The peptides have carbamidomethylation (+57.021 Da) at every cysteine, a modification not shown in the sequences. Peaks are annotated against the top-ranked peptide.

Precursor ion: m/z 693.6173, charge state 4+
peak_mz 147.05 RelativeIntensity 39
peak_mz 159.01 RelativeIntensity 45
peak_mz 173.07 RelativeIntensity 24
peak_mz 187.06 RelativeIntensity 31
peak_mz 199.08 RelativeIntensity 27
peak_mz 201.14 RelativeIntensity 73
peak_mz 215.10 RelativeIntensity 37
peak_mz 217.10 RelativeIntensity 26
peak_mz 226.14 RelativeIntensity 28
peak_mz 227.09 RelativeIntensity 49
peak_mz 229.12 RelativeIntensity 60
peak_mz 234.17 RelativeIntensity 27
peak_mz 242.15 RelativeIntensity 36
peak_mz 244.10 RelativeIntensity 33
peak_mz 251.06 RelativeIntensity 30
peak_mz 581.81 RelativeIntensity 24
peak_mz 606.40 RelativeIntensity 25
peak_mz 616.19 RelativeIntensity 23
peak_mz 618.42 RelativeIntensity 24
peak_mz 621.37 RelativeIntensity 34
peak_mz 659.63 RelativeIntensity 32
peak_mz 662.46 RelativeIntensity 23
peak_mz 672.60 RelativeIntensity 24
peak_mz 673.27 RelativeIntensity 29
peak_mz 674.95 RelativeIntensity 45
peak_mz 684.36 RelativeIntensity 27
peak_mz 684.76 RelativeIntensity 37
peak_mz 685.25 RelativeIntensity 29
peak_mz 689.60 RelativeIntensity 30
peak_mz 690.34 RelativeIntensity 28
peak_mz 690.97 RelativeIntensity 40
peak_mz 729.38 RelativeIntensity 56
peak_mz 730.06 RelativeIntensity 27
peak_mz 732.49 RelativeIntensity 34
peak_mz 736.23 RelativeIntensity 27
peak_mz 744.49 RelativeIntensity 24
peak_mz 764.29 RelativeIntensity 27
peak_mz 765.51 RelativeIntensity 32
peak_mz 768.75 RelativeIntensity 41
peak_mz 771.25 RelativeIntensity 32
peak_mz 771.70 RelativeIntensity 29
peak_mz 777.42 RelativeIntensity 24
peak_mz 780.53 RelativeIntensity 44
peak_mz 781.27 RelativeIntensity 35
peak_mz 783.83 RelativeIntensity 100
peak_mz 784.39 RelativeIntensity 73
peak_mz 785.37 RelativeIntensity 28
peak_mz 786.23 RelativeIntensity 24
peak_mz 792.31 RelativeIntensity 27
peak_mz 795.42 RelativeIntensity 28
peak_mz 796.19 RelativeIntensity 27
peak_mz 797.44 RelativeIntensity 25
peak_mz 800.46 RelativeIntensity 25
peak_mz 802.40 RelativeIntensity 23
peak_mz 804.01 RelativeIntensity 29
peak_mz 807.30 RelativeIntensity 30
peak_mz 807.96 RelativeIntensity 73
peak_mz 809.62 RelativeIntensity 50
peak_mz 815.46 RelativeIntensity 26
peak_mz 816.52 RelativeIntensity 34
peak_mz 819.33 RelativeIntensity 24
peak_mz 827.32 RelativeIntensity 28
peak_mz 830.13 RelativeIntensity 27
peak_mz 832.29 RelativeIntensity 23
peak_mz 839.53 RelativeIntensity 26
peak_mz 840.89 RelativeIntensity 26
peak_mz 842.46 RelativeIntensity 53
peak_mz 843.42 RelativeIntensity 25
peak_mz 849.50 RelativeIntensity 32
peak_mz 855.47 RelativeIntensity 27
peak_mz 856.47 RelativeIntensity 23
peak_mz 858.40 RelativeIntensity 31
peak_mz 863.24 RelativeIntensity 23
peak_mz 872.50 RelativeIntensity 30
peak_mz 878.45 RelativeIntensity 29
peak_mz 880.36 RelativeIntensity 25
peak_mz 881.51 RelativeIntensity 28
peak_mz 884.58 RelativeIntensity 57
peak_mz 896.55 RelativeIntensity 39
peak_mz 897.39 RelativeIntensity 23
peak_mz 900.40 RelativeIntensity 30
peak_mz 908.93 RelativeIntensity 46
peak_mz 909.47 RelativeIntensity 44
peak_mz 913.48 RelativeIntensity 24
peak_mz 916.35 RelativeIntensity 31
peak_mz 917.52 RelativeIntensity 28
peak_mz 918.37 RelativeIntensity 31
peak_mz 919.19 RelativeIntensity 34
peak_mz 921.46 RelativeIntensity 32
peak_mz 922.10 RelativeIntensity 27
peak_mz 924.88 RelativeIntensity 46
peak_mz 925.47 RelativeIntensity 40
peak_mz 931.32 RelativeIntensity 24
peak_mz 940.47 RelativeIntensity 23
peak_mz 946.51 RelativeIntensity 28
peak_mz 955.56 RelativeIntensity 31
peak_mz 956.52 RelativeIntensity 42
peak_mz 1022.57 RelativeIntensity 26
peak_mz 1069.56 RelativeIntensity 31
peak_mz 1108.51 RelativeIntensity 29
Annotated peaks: y(1) 147.05, b(2) 251.06, b(5) 616.19, b(6) 729.38, y(20)³⁺ 768.75, y(7) 816.52, b(7) 842.46, b(7) 13C 843.42, b(15)²⁺ 884.58, y(16)²⁺ 908.93, b(8) 955.56
What it could be:
1. HLSMFILLPKDVEDESTGLEKIEK | 0.99
PTMs: none
Formula: C124H203N29O40S
Calculated monoisotopic mass: 2770.4463 Da
Precursor mass error: -2.2 ppm
Explained intensity: 13%
Protein: Serpin B5 (SERPINB5, P36952)
Residues: 225-248
Organism: Homo sapiens

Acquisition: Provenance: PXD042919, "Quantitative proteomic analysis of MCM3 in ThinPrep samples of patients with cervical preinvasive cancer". organism=Homo sapiens. Proteins were proteolysed with trypsin. MS2 resolution: low (0.5 m/z tolerance).